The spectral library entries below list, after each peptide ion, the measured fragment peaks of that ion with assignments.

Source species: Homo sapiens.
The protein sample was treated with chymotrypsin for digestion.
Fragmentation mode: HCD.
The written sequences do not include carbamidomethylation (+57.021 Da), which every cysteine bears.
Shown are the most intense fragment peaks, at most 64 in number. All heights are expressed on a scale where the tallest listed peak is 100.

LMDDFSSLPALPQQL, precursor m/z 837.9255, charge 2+
169.097 4 internal-PA
169.134 3
173.129 2 internal-SL-CO
178.315 14
182.082 4
188.071 2
197.129 3
198.124 3 internal-PQ-CO
201.124 3 internal-SL
205.098 2
215.139 3
217.137 3 a2
226.119 31 internal-PQ
229.155 5
240.099 3
242.150 15 y2-H2O
243.135 13 y2-NH3
243.146 4
245.132 3 b2
260.161 19 y2
279.171 3
282.182 6 internal-LPA
296.198 4
350.136 2 internal-DFS
354.178 30 internal-PQQ
360.160 3 b3
362.103 5 internal-MDD
370.210 3 y3-H2O
371.194 4 y3-NH3
378.131 3 internal-DDF
388.220 3 y3
465.163 3 internal-DDFS
467.263 5 y4-H2O
468.247 18 y4-NH3
475.187 5 b4
485.273 100 y4
491.216 2
507.294 5 internal-PALPQ
516.174 2
532.242 5
544.209 3
598.357 13 y5
635.352 8 internal-PALPQQ
647.268 8
657.292 3
665.279 5
691.278 3 b6-H2O
709.287 3 b6
749.424 3 y7-NH3
760.299 4
760.352 4
766.447 62 y7
778.309 6 b7-H2O
778.362 5
796.320 5 b7
873.384 5
879.531 4 y8
881.411 2 a8
891.393 8 b8-H2O
909.404 6 b8
1059.484 5 b10-H2O
1077.493 5 b10
1172.566 5 b11-H2O
1190.577 3 b11
Match confidence: 0.99

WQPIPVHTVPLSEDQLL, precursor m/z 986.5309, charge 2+
159.092 61 W immonium
170.061 7
183.150 22 internal-PI-CO
187.087 7
204.114 36
211.145 13 internal-PI
215.119 6
244.094 14 internal-DQ
245.187 11 y2
287.151 13 a2
298.120 65 b2-NH3
315.146 100 b2
355.235 6 y3-H2O
357.178 6 internal-DQL
407.194 14
412.200 8 b3
460.169 8 internal-SEDQ
516.295 15
525.284 14 b4
534.306 19 internal-PVHTV
542.248 15 internal-PLSED
544.327 6 internal-PIPVH
559.275 10
573.254 9
643.346 6
651.859 11
670.307 24 internal-PLSEDQ
707.375 22
726.432 20
744.443 42
763.917 9
783.391 20
800.416 7 b14 2+
808.928 9
829.465 8 y15 2+
855.937 6 b15-NH3 2+
858.465 6 b7
864.444 14 b15 2+
914.486 59 y8
920.987 8 b16 2+
954.580 11
959.513 9 b8
1040.571 16 b9-H2O
1058.582 52 b9
1075.546 14
1092.572 8
1170.655 9
1203.605 27
1251.664 10 y11
1268.718 17 b11
1285.683 27
1302.710 19
1316.689 18
1355.751 6 b12
1385.747 7
1413.742 51
1430.766 8 y13-NH3
1447.784 49 y13
1484.793 11 b13
1526.826 20
1599.821 17 b14
1640.904 7 y15-NH3
1657.921 68 y15
1727.881 9 b15
Match confidence: 0.99

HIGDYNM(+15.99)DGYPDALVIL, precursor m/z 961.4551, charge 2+
178.315 4
185.165 5 internal-LV-CO
213.088 18 internal-PD
213.160 6 internal-LV
230.114 2
245.187 11 y2
251.151 1 b2
256.130 2
284.125 36 internal-PDA
284.198 1 internal-ALV
302.136 2
351.204 2
369.214 6
397.210 11 internal-PDAL
423.200 1 b4
468.284 3
496.278 7 internal-PDALV
510.200 4 b9 2+
568.729 2
577.734 5
582.727 1 b10-H2O 2+
586.264 1 b5
591.732 11 b10 2+
609.362 2 internal-PDALVI
651.759 1
688.766 2 b12-H2O 2+
697.772 7 b12 2+
700.307 2 b6
701.292 1
708.301 1
719.293 6
724.285 5 b13-H2O 2+
733.290 23 b13 2+
740.458 2 y7
757.834 2
775.835 5
780.827 2 b14-H2O 2+
789.833 7 b14 2+
825.369 3
839.368 2 b15 2+
847.343 3 b7
867.466 1
1019.392 12 b9
1090.463 1
1118.457 8 b10-CH4SO
1154.460 5 a10
1164.445 7 b10-H2O
1182.455 100 b10
1208.471 2
1250.518 1
1394.536 5 b12
1401.574 2 b13-CH4SO
1465.572 26 b13
1514.657 4 b14-CH4SO
1550.662 2 a14
1560.644 1 b14-H2O
1578.656 18 b14
1613.726 3 b15-CH4SO
1677.726 10 b15
Match confidence: 0.99